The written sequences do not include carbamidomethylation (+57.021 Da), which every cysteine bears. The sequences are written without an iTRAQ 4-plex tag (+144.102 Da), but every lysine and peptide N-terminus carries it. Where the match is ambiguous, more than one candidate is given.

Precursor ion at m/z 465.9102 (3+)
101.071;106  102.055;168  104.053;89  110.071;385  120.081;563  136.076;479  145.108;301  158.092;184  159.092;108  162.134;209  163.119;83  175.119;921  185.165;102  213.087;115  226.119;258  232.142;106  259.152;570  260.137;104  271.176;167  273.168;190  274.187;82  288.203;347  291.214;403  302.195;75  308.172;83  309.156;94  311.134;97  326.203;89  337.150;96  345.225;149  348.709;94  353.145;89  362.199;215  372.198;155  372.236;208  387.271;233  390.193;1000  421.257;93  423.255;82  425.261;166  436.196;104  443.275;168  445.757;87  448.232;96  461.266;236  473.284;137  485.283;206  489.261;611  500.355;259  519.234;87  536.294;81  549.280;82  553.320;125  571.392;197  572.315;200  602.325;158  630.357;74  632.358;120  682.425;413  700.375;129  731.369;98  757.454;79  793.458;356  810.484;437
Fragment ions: 101.071 = immonium Q | 102.055 = immonium E | 104.053 = immonium M | 120.081 = immonium F | 145.108 = intact tag | 158.092 = y(1)-NH3 | 175.119 = y(1) | 273.168 = b(1) | 372.198 = y(3)-CH4SO | 372.236 = b(2) | 425.261 = b(3)-H2O | 436.196 = y(3) | 443.275 = b(3) | 485.283 = y(4)-CH4SO | 549.280 = y(4) | 572.315 = b(4) | 700.375 = b(5)
Candidate: QVAEQFLNM[+15.9949]R
Assignment confidence: very high, 99%
PTMs: oxidation on M9 | Elemental formula: C57[13C]3H98N17[15N]O18S | Precursor error: -0.8 ppm | Protein match: Cytochrome b-c1 complex subunit 2, mitochondrial (Uqcrc2, Q9DB77) | Protein positions: 232-241 | Organism: Mus musculus | Measured neutral mass: 1394.709 Da | Residues the ladder does not order: N8-M9

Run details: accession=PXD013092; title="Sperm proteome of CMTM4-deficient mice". Sample species: Mus musculus. Recorded for this sample: material: sperm; itraq mix: Cmtm4 knockout and wild type. Peptides were generated by digestion with trypsin. MS used: Q Exactive.